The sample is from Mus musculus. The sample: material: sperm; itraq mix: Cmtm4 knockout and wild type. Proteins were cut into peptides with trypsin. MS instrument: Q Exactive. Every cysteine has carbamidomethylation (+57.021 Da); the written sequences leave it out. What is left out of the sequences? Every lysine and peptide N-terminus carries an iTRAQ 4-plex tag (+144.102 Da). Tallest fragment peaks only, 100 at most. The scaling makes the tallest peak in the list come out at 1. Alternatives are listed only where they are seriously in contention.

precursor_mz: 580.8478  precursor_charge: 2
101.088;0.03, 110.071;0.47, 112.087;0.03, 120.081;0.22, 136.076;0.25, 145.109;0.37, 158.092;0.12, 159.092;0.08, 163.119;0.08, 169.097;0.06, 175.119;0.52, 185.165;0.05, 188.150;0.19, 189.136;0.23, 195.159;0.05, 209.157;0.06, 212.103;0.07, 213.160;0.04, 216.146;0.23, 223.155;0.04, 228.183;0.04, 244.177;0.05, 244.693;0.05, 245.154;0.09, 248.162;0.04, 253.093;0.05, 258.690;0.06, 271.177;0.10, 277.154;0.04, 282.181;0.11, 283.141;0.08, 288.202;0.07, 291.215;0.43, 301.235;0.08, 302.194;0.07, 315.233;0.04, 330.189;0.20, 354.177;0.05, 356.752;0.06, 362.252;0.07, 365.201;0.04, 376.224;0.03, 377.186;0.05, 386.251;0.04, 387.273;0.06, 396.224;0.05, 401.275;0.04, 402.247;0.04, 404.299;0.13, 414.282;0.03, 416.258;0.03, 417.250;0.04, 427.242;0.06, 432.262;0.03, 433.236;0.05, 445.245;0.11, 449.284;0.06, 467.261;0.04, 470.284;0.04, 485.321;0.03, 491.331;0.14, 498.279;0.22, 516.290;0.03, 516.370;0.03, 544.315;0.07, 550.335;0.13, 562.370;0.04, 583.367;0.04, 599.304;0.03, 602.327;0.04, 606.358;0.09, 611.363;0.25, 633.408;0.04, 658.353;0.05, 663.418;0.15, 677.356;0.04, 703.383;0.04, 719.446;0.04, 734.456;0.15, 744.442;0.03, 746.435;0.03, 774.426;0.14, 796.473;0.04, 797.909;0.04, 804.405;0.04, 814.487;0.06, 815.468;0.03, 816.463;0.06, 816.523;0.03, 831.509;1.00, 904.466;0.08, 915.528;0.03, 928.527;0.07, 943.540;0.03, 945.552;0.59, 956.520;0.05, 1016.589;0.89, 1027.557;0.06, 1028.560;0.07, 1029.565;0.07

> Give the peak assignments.
y7 (831.509) | y8 (945.552) | y1 (175.119) | cleaved tag (145.109) | imm Y (136.076) | b5 (611.363) | b1 (216.146) | b4 (498.279) | b2 (330.189) | a1 (188.150) | y5 (663.418) | y6 (734.456) | b6 (774.426) | y4 (550.335) | y1-NH3 (158.092) | internal PAL (282.181) | internal PALY (445.245) | y2-NH3 (271.177) | internal NPA (283.141) | y2 (288.202) | internal PALYV (544.315) | y8-NH3 (928.527) | a2 (302.194) | internal NP (212.103) | internal PA (169.097) | y7-NH3 (814.487) | y3 (387.273) | b3 (427.242) | internal NPAL (396.224) | internal VL-CO (185.165) | a4 (470.284) | a5 (583.367) | internal LY (277.154) | internal VL (213.160) | imm R-NH3 (112.087) | internal LYV (376.224) | a6 (746.435) | y7++ (416.258)

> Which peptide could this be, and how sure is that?
ANPALYVLR
Assignment confidence: 99%

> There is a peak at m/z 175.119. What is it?
Ion y1 is the peak at m/z 175.119: the last residue (R), charge 1+.

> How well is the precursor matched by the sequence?
Taking 580.8490 as the calculated m/z, the error equals -2.1 ppm.

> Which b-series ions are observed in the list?
b1, b2, b3, b4, b5 and b6.

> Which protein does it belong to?
Pre-mRNA-processing-splicing factor 8 (Prpf8, Q99PV0), residues 1736 to 1744.